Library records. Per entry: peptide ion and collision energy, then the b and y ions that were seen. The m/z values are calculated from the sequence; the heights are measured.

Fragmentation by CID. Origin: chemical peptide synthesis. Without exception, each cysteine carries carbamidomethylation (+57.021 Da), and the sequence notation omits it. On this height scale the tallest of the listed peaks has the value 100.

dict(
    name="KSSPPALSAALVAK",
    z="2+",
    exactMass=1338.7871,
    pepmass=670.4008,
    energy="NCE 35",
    masses=[216.134, 218.150, 303.166, 317.218, 400.219, 420.235, 430.302, 455.753, 470.795, 501.340, 512.295, 519.321, 561.830, 562.837, 568.309, 572.377, 597.348, 606.353, 659.409, 681.393, 768.425, 772.493, 839.462, 843.530, 910.499, 940.583, 1023.583, 1037.635, 1122.652, 1124.667, 1193.689, 1211.699],
    heights=[3, 6, 6, 4, 1, 1, 3, 5, 9, 3, 6, 100, 4, 9, 7, 4, 4, 1, 13, 3, 1, 7, 2, 5, 8, 29, 14, 60, 20, 28, 17, 45],
    ann=["b2", "y2", "b3", "y3", "b4", "b9++", "y4", "b10++", "y10++", "y5", "b11++", "y11++", "b12++", "y12++", "b6", "y6", "b13++", "y13++", "y7", "b7", "b8", "y8", "b9", "y9", "b10", "y10", "b11", "y11", "b12", "y12", "b13", "y13"]
)

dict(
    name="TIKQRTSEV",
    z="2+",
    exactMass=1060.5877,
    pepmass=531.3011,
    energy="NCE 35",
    masses=[215.139, 334.161, 343.234, 408.240, 424.235, 435.209, 471.293, 472.762, 480.777, 591.310, 627.394, 719.368, 728.441, 815.473, 847.463],
    heights=[8, 6, 2, 2, 100, 2, 6, 28, 22, 9, 2, 38, 3, 3, 41],
    ann=["b2", "y3", "b3", "b7++", "y7++", "y4", "b4", "b8++", "y8++", "y5", "b5", "y6", "b6", "b7", "y7"]
)

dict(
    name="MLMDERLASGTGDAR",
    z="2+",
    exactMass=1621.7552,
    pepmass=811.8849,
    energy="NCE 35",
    masses=[246.156, 502.268, 566.789, 576.274, 624.302, 663.306, 689.823, 734.343, 746.365, 776.343, 847.427, 889.427, 960.464, 1047.496, 1205.565, 1377.614, 1378.638, 1448.651],
    heights=[29, 10, 66, 4, 2, 6, 2, 8, 1, 5, 8, 3, 5, 2, 2, 100, 48, 3],
    ann=["y2", "y10++", "y11++", "y6", "y12++", "y7", "y13++", "y8", "y14++", "b6", "y9", "b7", "b8", "b9", "b11", "b13", "y13", "b14"]
)

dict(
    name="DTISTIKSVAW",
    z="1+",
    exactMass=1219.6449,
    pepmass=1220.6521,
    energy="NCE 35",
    masses=[417.198, 518.246, 590.330, 631.330, 703.414, 759.425, 804.461, 846.457, 891.493, 945.525, 1004.578, 1016.562, 1105.625],
    heights=[3, 5, 41, 27, 8, 11, 5, 76, 19, 100, 3, 97, 32],
    ann=["b4", "b5", "y5", "b6", "y6", "b7", "y7", "b8", "y8", "b9", "y9", "b10", "y10"]
)

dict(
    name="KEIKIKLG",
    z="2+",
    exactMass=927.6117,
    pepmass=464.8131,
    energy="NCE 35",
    masses=[189.123, 258.145, 317.218, 336.244, 371.229, 400.766, 427.297, 430.302, 499.324, 558.397, 612.408, 671.481, 740.503, 800.524],
    heights=[28, 9, 28, 6, 69, 31, 94, 22, 12, 31, 34, 100, 34, 100],
    ann=["y2", "b2", "y3", "y6++", "b3", "y7++", "b7++", "y4", "b4", "y5", "b5", "y6", "b6", "y7"]
)

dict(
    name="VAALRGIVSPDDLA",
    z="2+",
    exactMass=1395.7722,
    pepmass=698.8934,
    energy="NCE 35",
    masses=[482.801, 511.335, 530.246, 540.314, 568.357, 578.322, 597.828, 613.841, 617.278, 649.359, 654.370, 681.441, 716.346, 780.509, 867.541, 886.452, 1042.553, 1079.621, 1155.637, 1194.648],
    heights=[2, 9, 34, 2, 2, 3, 38, 6, 79, 8, 47, 34, 8, 100, 44, 5, 2, 2, 1, 7],
    ann=["b10++", "b5", "y5", "b11++", "b6", "y11++", "b12++", "y12++", "y6", "y13++", "b13++", "b7", "y7", "b8", "b9", "y9", "y10", "b11", "y11", "b12"]
)

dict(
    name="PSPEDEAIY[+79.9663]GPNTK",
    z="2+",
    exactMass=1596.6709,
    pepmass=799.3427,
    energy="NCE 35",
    masses=[411.187, 459.256, 472.218, 516.278, 526.214, 594.253, 655.257, 658.774, 707.300, 726.294, 750.816, 759.307, 839.378, 872.391, 943.428, 1072.471, 1082.408, 1139.429, 1187.498, 1350.525, 1413.593, 1451.573, 1500.625],
    heights=[4, 6, 3, 28, 16, 2, 13, 2, 100, 12, 14, 50, 13, 22, 25, 17, 17, 4, 12, 1, 7, 2, 1],
    ann=["b4", "y4", "y8++", "y5", "b5", "y10++", "b6", "y11++", "y12++", "b7", "y13++", "y6", "b8", "y7", "y8", "y9", "b9", "b10", "y10", "b12", "y12", "b13", "y13"]
)

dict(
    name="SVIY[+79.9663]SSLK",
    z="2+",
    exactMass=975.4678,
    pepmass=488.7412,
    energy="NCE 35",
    masses=[187.108, 300.192, 395.691, 434.261, 445.225, 543.221, 677.291, 790.375],
    heights=[22, 5, 33, 3, 2, 3, 21, 100],
    ann=["b2", "b3", "y6++", "y4", "y7++", "b4", "y5", "y6"]
)

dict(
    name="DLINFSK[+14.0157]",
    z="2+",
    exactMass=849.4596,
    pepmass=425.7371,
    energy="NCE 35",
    masses=[161.128, 229.118, 248.160, 311.682, 342.202, 368.224, 395.229, 456.245, 509.272, 603.314, 622.356, 690.346],
    heights=[3, 36, 6, 4, 16, 4, 11, 3, 61, 2, 100, 2],
    ann=["y1", "b2", "y2", "y5++", "b3", "y6++", "y3", "b4", "y4", "b5", "y5", "b6"]
)

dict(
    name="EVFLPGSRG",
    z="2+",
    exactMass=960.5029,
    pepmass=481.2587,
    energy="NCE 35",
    masses=[229.118, 237.127, 367.203, 376.187, 443.743, 473.247, 489.271, 586.331, 733.399],
    heights=[4, 2, 2, 11, 17, 100, 8, 6, 12],
    ann=["b2", "y5++", "y7++", "b3", "b8++", "y5", "b4", "y6", "y7"]
)

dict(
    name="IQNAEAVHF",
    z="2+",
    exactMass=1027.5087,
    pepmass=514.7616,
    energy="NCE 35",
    masses=[242.150, 303.145, 356.193, 394.190, 402.214, 427.230, 432.222, 458.220, 473.251, 556.273, 602.293, 627.310, 673.330, 726.378, 787.373, 915.432],
    heights=[30, 12, 6, 3, 4, 7, 11, 9, 12, 4, 17, 1, 15, 5, 100, 1],
    ann=["b2", "y2", "b3", "y7++", "y3", "b4", "b8++", "y8++", "y4", "b5", "y5", "b6", "y6", "b7", "y7", "y8"]
)